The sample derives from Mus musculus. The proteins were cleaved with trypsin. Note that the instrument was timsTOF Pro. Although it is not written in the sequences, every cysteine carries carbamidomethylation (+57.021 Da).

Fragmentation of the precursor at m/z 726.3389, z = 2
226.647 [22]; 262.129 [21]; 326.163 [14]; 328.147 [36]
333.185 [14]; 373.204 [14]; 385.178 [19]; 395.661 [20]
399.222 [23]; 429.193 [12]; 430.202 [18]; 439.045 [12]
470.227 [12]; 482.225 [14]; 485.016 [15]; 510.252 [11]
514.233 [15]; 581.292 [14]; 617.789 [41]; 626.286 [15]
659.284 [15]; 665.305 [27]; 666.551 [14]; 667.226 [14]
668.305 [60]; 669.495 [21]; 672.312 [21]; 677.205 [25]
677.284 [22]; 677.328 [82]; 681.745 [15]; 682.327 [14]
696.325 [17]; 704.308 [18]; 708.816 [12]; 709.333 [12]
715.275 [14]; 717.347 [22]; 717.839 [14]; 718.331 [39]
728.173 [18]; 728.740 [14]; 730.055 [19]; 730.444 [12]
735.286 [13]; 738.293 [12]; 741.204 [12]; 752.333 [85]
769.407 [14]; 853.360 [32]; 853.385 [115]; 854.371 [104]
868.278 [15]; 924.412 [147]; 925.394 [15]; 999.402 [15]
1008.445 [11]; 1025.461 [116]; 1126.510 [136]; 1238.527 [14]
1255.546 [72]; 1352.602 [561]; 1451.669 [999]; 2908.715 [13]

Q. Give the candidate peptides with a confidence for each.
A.
- VPETTATSNMSGTR (almost certain)

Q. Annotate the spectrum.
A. precursor = 1451.669; y13 = 1352.602; y9 = 924.412; y11 = 1126.510; y10 = 1025.461; y8 = 853.385; y7 = 752.333; y12 = 1255.546; internal PET = 328.147; y6 = 665.305; y12-17 = 1238.527; y3 = 333.185; b6-18 = 581.292; b3 = 326.163; b7-18 = 682.327; internal PETT = 429.193; b5-18 = 510.252; y10-17 = 1008.445

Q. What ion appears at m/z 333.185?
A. m/z 333.185 is labelled y3, which refers to the last 3 residues (GTR), charge 1+.

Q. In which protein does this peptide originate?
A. Testis-expressed protein 101 (Tex101, Q9JMI7), residues 126 to 139.

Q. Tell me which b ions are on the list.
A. b3.

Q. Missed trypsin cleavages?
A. No.